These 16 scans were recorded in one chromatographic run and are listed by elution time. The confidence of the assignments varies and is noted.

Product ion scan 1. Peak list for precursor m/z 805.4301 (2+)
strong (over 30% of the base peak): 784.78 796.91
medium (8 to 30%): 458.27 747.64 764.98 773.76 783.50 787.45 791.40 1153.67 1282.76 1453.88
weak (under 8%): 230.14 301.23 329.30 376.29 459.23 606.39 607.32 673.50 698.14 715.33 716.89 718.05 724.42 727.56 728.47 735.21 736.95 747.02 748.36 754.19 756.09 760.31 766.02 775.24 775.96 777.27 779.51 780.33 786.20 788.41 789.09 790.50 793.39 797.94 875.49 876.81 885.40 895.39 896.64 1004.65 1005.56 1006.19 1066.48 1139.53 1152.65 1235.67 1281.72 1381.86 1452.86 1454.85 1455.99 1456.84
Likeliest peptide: (+229.16)-VESK(+42.01)C(+57.02)ETEK(+229.16) (near certain, 98%)
Mods: a TMT 6/10/11-plex tag on the N-terminus, acetylation on K4, carbamidomethylation on C5 and a TMT 6/10/11-plex tag on K9
Precursor error: +1.4 ppm
Explained intensity: 22%
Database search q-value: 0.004
Species: Homo sapiens
Measured neutral mass: 1608.846 Da
Stretches of unproven order: S3-K4, T7-E8
Marked peaks: 376.29 = y1 +K(+229.16); 606.39 = y3 +TE; 895.39 = y5 +C(+57.02)E; 1152.65 = y7 +SK(+42.01); 1281.72 = y8 +E; 329.30 = b1 +(+229.16)-V; 458.27 = b2 +E; 715.33 = b4 +SK(+42.01); 875.49 = b5 +C(+57.02); 1004.65 = b6 +E; 301.23 = a1; 796.91 = precursor-H2O^2; 459.23 = b2+i; 1005.56 = b6+i

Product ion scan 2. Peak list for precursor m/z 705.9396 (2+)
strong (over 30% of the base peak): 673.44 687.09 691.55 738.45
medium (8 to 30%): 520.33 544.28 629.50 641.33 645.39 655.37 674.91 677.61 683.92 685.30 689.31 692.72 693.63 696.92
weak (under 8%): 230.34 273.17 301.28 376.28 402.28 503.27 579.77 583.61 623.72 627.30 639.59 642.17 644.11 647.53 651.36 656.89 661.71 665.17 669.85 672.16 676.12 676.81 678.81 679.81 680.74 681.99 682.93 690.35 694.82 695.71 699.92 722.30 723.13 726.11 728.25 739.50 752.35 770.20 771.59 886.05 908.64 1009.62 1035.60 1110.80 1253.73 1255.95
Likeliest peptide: (+229.16)-ATTK(+42.01)PPPAK(+229.16) (near certain, 99%)
Mods: a TMT 6/10/11-plex tag on the N-terminus, acetylation on K4 and a TMT 6/10/11-plex tag on K9
Precursor error: -0.1 ppm
Explained intensity: 47%
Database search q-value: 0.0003
Species: Homo sapiens
Measured neutral mass: 1409.865 Da
Stretches of unproven order: P7-A8
Marked peaks: 376.28 = y1 +K(+229.16); 544.28 = y3 +PA; 641.33 = y4 +P; 738.45 = y5 +P; 908.64 = y6 +K(+42.01); 1009.62 = y7 +T; 1110.80 = y8 +T; 301.28 = b1 +(+229.16)-A; 402.28 = b2 +T; 503.27 = b3 +T; 673.44 = b4 +K(+42.01); 1035.60 = b8; 655.37 = b4-H2O; 752.35 = b5-H2O; 273.17 = a1; 645.39 = a4; 696.92 = precursor-H2O^2; 642.17 = y4+i; 739.50 = y5+i

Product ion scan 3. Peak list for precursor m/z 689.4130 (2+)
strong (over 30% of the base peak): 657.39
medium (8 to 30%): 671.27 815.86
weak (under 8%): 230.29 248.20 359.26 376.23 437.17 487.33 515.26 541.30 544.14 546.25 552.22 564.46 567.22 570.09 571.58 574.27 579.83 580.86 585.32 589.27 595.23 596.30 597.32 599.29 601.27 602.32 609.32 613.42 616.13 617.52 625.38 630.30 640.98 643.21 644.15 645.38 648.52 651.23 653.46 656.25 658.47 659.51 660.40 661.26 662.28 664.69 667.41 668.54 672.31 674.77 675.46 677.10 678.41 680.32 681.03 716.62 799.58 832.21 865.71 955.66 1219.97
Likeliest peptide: (+229.16)-EGVM(+15.99)VAK(+42.01)K(+229.16) (very likely, 90%)
Mods: a TMT 6/10/11-plex tag on the N-terminus, oxidation on M4, acetylation on K7 and a TMT 6/10/11-plex tag on K8
Precursor error: +0.8 ppm
Explained intensity: 6%
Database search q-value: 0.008
Measured neutral mass: 1376.811 Da
Stretches of unproven order: E1-V3, A6-K7
Marked peaks: 376.23 = y1 +K(+229.16); 617.52 = y3 +AK(+42.01); 515.26 = b3 +(+229.16)-EGV; 662.28 = b4 +M(+15.99); 680.32 = precursor-H2O^2

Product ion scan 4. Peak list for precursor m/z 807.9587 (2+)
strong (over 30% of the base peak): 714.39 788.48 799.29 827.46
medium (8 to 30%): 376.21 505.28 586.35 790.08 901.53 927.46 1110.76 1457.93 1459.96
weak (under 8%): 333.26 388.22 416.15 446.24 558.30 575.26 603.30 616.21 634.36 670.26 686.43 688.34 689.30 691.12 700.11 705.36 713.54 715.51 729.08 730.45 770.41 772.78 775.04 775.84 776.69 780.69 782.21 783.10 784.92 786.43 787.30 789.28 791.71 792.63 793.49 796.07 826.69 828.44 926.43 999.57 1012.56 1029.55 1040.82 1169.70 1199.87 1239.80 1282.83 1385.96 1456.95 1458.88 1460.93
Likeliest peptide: (+229.16)-GEK(+42.01)QIPGEEK(+229.16) (near certain, 99%)
Mods: a TMT 6/10/11-plex tag on the N-terminus, acetylation on K3 and a TMT 6/10/11-plex tag on K10
Precursor error: -0.1 ppm
Explained intensity: 62%
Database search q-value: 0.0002
Species: Homo sapiens
Measured neutral mass: 1613.903 Da
Stretches of unproven order: G1-E2, P6-G7
Marked peaks: 376.21 = y1 +K(+229.16); 505.28 = y2 +E; 634.36 = y3 +E; 788.48 = y5 +PG; 901.53 = y6 +I; 1029.55 = y7 +Q; 416.15 = b2 +(+229.16)-GE; 586.35 = b3 +K(+42.01); 714.39 = b4 +Q; 827.46 = b5 +I; 1110.76 = b8 +PGE; 770.41 = y5-H2O; 1012.56 = y7-NH3; 388.22 = a2; 558.30 = a3; 686.43 = a4; 799.29 = precursor-H2O^2; 715.51 = b4+i; 828.44 = b5+i

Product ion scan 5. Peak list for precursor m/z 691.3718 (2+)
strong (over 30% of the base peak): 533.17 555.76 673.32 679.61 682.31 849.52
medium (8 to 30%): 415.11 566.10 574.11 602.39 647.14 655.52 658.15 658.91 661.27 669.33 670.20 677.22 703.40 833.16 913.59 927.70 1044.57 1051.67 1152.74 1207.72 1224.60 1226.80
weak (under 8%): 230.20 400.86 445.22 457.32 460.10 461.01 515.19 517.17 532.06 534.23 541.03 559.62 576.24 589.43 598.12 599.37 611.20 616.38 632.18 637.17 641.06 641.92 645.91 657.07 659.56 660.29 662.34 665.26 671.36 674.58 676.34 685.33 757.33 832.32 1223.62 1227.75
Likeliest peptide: (+229.16)-TSDK(+42.01)PLMYR (near certain, 99%)
Mods: a TMT 6/10/11-plex tag on the N-terminus and acetylation on K4
Precursor error: +1.2 ppm
Explained intensity: 41%
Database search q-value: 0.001
Species: Homo sapiens
Measured neutral mass: 1380.729 Da
Stretches of unproven order: S2-D3, P5-L6
Marked peaks: 679.61 = y5; 849.52 = y6 +K(+42.01); 1051.67 = y8 +SD; 533.17 = b3 +(+229.16)-TSD; 703.40 = b4 +K(+42.01); 913.59 = b6 +PL; 1044.57 = b7 +M; 1207.72 = b8 +Y; 685.33 = b4-H2O; 682.31 = precursor-H2O^2; 534.23 = b3+i

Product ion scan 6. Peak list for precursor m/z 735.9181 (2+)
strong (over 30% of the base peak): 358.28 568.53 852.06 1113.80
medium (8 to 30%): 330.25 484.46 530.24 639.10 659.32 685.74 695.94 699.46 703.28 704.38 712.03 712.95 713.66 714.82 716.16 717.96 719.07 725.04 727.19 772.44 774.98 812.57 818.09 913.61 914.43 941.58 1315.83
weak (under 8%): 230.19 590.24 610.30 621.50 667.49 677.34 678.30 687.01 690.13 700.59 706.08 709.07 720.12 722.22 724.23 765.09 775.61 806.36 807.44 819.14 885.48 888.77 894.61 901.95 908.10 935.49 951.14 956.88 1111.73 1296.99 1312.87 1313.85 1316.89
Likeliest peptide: (+229.16)-QPMILEK(+42.01)GQR (near certain, 99%)
Mods: a TMT 6/10/11-plex tag on the N-terminus and acetylation on K7
Precursor error: -0.7 ppm
Explained intensity: 36%
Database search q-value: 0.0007
Species: Homo sapiens
Measured neutral mass: 1469.822 Da
Stretches of unproven order: P2-M3, G8-R10
Marked peaks: 530.24 = y4; 659.32 = y5 +E; 772.44 = y6 +L; 885.48 = y7 +I; 1113.80 = y9 +PM; 358.28 = b1 +(+229.16)-Q; 699.46 = b4 +PMI; 812.57 = b5 +L; 941.58 = b6 +E; 1111.73 = b7 +K(+42.01); 330.25 = a1; 913.61 = a6; 727.19 = precursor-H2O^2; 700.59 = b4+i

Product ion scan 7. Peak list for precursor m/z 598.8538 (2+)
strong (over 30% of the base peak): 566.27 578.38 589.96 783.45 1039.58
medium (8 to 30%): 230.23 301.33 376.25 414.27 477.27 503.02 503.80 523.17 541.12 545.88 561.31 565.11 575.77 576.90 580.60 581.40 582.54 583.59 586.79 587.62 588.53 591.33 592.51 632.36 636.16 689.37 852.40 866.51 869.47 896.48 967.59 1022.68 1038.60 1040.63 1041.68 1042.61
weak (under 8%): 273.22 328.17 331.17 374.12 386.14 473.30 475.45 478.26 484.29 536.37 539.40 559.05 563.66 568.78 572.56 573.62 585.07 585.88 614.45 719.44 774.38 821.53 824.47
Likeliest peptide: (+229.16)-AIFAGYK(+42.01)R (near certain, 99%)
Mods: a TMT 6/10/11-plex tag on the N-terminus and acetylation on K7
Precursor error: +1.2 ppm
Explained intensity: 31%
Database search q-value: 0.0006
Species: Homo sapiens
Measured neutral mass: 1195.693 Da
Stretches of unproven order: none
Marked peaks: 565.11 = y4; 636.16 = y5 +A; 783.45 = y6 +F; 896.48 = y7 +I; 301.33 = b1 +(+229.16)-A; 414.27 = b2 +I; 561.31 = b3 +F; 632.36 = b4 +A; 689.37 = b5 +G; 852.40 = b6 +Y; 1022.68 = b7 +K(+42.01); 328.17 = y2-NH3; 614.45 = b4-H2O; 273.22 = a1; 386.14 = a2; 824.47 = a6; 589.96 = precursor-H2O^2

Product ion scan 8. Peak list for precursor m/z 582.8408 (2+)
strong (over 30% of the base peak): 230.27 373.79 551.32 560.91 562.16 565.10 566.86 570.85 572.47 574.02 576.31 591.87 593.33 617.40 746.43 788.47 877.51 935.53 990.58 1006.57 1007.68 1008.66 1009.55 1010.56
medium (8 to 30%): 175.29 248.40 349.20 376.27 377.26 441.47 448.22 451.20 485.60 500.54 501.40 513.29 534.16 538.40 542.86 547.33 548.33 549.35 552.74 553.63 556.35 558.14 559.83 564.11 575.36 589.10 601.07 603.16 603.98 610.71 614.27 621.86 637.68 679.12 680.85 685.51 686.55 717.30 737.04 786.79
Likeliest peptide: (+229.16)-FAQK(+42.01)MLR (near certain, 99%)
Mods: a TMT 6/10/11-plex tag on the N-terminus and acetylation on K4
Precursor error: -1.5 ppm
Explained intensity: 29%
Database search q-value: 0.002
Species: Homo sapiens
Measured neutral mass: 1163.667 Da
Stretches of unproven order: none
Marked peaks: 175.29 = y1 +R; 717.30 = y5; 788.47 = y6 +A; 377.26 = b1 +(+229.16)-F; 448.22 = b2 +A; 576.31 = b3 +Q; 746.43 = b4 +K(+42.01); 373.79 = b4^2; 877.51 = b5 +M; 990.58 = b6 +L; 349.20 = a1; 574.02 = precursor-H2O^2

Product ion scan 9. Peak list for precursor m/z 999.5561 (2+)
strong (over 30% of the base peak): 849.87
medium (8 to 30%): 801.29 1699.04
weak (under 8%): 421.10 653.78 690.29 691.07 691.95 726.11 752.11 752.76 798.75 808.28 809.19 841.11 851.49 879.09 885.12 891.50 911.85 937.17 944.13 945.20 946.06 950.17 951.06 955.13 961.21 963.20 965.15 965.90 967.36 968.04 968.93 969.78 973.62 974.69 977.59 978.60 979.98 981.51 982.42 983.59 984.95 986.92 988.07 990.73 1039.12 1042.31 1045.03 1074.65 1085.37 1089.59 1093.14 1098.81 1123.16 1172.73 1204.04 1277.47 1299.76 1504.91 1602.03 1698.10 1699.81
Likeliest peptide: (+229.16)-APPPESWNTVSGK(+42.01)K(+229.16) (likely, 80%); else something else (long shot, 20%)
Measured neutral mass: 1997.098 Da
Marked peaks: 690.29 = y4; 801.29 = y12^2; 1698.10 = y13 +P; 849.87 = y13^2; 990.73 = precursor-H2O^2

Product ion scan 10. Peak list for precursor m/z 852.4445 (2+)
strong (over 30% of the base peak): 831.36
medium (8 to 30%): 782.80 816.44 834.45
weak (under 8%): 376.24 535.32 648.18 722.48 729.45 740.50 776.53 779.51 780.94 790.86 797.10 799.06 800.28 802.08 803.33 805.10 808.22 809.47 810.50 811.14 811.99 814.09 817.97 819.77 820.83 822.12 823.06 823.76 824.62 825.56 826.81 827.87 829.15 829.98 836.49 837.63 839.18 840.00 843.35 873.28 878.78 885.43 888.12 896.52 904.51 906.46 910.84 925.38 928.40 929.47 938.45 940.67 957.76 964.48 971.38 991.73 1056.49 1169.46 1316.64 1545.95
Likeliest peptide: (+229.16)-SAFLC(+57.02)GVMK(+42.01)TYR (very likely, 90%)
Mods: a TMT 6/10/11-plex tag on the N-terminus, carbamidomethylation on C5 and acetylation on K9
Precursor error: +0.4 ppm
Explained intensity: 8%
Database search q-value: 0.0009
Measured neutral mass: 1702.874 Da
Stretches of unproven order: S1-A2, G6-V7, M8-R12
Marked peaks: 740.50 = y5; 896.52 = y7 +GV; 1056.49 = y8 +C(+57.02); 1169.46 = y9 +L; 1316.64 = y10 +F; 535.32 = b3 +(+229.16)-SAF; 964.48 = b7

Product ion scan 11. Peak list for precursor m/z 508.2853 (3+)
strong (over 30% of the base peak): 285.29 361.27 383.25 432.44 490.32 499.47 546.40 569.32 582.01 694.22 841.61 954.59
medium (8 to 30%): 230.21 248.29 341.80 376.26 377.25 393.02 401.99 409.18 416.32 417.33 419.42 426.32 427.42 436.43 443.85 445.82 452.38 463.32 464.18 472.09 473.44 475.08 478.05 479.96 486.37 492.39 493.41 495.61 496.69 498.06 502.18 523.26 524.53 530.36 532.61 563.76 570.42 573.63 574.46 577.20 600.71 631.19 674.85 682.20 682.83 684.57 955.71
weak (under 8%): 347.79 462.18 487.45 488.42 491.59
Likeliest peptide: (+229.16)-YLMGFLHAVSR (near certain, 99%)
Mods: a TMT 6/10/11-plex tag on the N-terminus
Precursor error: +0.8 ppm
Explained intensity: 43%
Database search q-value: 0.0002
Species: Homo sapiens
Measured neutral mass: 1521.834 Da
Stretches of unproven order: Y1-M3, V9-S10
Marked peaks: 361.27 = y3 +VSR; 432.44 = y4 +A; 569.32 = y5 +H; 285.29 = y5^2; 341.80 = y6^2 +L; 443.85 = y8^2 +GF; 694.22 = b4; 347.79 = b4^2; 841.61 = b5 +F; 954.59 = b6 +L; 478.05 = b6^2; 546.40 = b7^2 +H; 582.01 = b8^2 +A; 674.85 = b10^2 +VS; 570.42 = y5+i; 955.71 = b6+i

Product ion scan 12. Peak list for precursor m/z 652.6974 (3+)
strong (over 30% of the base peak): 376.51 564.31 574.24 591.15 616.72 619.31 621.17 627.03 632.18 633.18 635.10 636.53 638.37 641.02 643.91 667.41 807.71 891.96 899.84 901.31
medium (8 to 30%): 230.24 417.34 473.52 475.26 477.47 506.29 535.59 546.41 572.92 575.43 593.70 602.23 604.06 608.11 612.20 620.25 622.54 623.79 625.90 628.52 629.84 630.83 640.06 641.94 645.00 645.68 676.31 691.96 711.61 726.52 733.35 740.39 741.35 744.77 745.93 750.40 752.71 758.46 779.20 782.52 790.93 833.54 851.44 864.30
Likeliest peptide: (+229.16)-LYIMTLGC(+57.02)LAPYRR (very likely, 90%)
Mods: a TMT 6/10/11-plex tag on the N-terminus and carbamidomethylation on C8
Precursor error: +0.8 ppm
Explained intensity: 17%
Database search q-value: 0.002
Species: Homo sapiens
Measured neutral mass: 1955.070 Da
Stretches of unproven order: L6-R13
Marked peaks: 604.06 = y10^2; 807.71 = y13^2 +YIM; 506.29 = b2 +(+229.16)-LY; 619.31 = b3 +I; 750.40 = b4 +M; 851.44 = b5 +T; 891.96 = b13^2; 758.46 = y6-NH3; 833.54 = b5-H2O; 591.15 = y4 or b8^2; 620.25 = b3+i

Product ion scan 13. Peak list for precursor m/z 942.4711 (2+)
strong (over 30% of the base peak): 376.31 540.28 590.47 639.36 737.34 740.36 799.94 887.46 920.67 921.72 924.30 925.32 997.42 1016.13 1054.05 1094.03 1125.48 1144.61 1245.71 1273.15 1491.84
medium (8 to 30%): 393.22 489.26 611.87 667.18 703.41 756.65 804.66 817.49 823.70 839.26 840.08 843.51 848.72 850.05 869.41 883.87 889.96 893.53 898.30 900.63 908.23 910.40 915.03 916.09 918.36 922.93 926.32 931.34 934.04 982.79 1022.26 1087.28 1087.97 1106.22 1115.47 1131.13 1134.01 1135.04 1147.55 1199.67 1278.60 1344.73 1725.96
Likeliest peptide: (+229.16)-YFVTFPYPYMNGR (near certain, 99%)
Mods: a TMT 6/10/11-plex tag on the N-terminus
Precursor error: -0.1 ppm
Explained intensity: 29%
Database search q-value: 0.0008
Species: Homo sapiens
Measured neutral mass: 1882.928 Da
Stretches of unproven order: P6-Y7, P8-R13
Marked peaks: 737.34 = y6; 997.42 = y8 +PY; 1144.61 = y9 +F; 1245.71 = y10 +T; 1344.73 = y11 +V; 1491.84 = y12 +F; 393.22 = b1 +(+229.16)-Y; 540.28 = b2 +F; 639.36 = b3 +V; 740.36 = b4 +T; 887.46 = b5 +F; 1147.55 = b7 +PY; 869.41 = b5-H2O

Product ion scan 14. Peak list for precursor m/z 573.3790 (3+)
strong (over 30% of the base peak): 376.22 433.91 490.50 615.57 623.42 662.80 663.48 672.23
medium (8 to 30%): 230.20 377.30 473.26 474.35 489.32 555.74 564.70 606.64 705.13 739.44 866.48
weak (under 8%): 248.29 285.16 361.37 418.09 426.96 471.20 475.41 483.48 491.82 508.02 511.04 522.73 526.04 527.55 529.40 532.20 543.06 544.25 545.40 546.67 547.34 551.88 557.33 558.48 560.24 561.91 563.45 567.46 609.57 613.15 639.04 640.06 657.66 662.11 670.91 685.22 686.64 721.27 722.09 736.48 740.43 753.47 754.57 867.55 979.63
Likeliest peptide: (+229.16)-TLPVLLLYSIK(+229.16) (near certain, 99%)
Mods: a TMT 6/10/11-plex tag on the N-terminus and a TMT 6/10/11-plex tag on K11
Precursor error: -0.4 ppm
Explained intensity: 59%
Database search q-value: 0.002
Species: Homo sapiens
Measured neutral mass: 1717.115 Da
Stretches of unproven order: T1-L5, Y8-S9
Marked peaks: 376.22 = y1 +K(+229.16); 489.32 = y2 +I; 739.44 = y4 +YS; 426.96 = y5^2 +L; 483.48 = y6^2 +L; 753.47 = b5; 866.48 = b6 +L; 433.91 = b6^2; 979.63 = b7 +L; 490.50 = b7^2; 615.57 = b9^2 +YS; 672.23 = b10^2 +I; 606.64 = b9-H2O^2; 662.80 = b10-H2O^2; 740.43 = y4+i; 867.55 = b6+i

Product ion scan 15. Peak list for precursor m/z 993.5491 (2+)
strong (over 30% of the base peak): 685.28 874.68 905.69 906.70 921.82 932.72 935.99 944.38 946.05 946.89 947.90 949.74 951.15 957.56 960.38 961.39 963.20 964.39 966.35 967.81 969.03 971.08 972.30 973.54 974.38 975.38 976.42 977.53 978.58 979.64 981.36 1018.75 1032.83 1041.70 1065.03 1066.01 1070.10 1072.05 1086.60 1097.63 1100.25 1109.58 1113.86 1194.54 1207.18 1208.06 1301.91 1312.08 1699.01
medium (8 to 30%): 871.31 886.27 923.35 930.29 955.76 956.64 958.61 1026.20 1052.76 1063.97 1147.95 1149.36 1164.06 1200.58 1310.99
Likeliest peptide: (+229.16)-LINDSVFFLAAYDLR (toss-up, 60%); else (+229.16)-PK(+229.16)TFPATTYSGNSR isolated at M+1 (long shot, 20%); else something else (long shot, 20%)
The fragments do not clearly separate these candidates.
Measured neutral mass: 1985.084 Da
Marked peaks for the leading candidate: 1301.91 = y11; 1018.75 = b7; 1699.01 = b13; 1147.95 = b8-H2O

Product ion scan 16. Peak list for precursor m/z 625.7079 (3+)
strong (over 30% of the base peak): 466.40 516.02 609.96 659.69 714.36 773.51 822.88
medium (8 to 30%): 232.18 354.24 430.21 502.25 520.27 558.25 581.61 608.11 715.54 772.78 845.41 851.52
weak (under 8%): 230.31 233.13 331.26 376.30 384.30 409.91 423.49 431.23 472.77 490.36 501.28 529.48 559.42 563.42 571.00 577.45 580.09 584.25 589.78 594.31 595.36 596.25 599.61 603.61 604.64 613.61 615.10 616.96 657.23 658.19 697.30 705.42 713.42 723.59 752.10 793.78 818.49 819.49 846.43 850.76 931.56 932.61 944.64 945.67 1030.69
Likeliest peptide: (+229.16)-YLAQIIVMGVQVVGR (near certain, 99%)
Mods: a TMT 6/10/11-plex tag on the N-terminus
Precursor error: +0.2 ppm
Explained intensity: 71%
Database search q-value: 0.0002
Measured neutral mass: 1874.102 Da
Stretches of unproven order: Y1-A3, G14-R15
Marked peaks: 232.18 = y2 +GR; 331.26 = y3 +V; 430.21 = y4 +V; 558.25 = y5 +Q; 714.36 = y7 +GV; 845.41 = y8 +M; 472.77 = y9^2 +V; 577.45 = b3 +(+229.16)-YLA; 705.42 = b4 +Q; 818.49 = b5 +I; 931.56 = b6 +I; 466.40 = b6^2; 1030.69 = b7 +V; 516.02 = b7^2; 581.61 = b8^2 +M; 609.96 = b9^2 +G; 659.69 = b10^2 +V; 772.78 = b12^2 +QV; 822.88 = b13^2 +V; 431.23 = y4+i; 559.42 = y5+i; 715.54 = y7+i; 819.49 = b5+i; 846.43 = y8+i; 932.61 = b6+i

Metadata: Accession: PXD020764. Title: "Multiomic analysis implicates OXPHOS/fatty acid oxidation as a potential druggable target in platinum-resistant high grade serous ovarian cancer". Biological source: Homo sapiens. Recorded for this sample: material: cells; health: high grade serous ovarian cancer; extract: acetyl-lysine peptide enrichment (acetylome); multiplexed conditions: cell line pairs (platinum-sensitive and resistant), carboplatin 8 h, 24 h or vehicle, plus bridge channel. Enzyme used for proteolysis: trypsin. The instrument in this experiment was Orbitrap Fusion; ions were fragmented by CID. Fragments were measured at unit resolution, so match them within 0.5 m/z.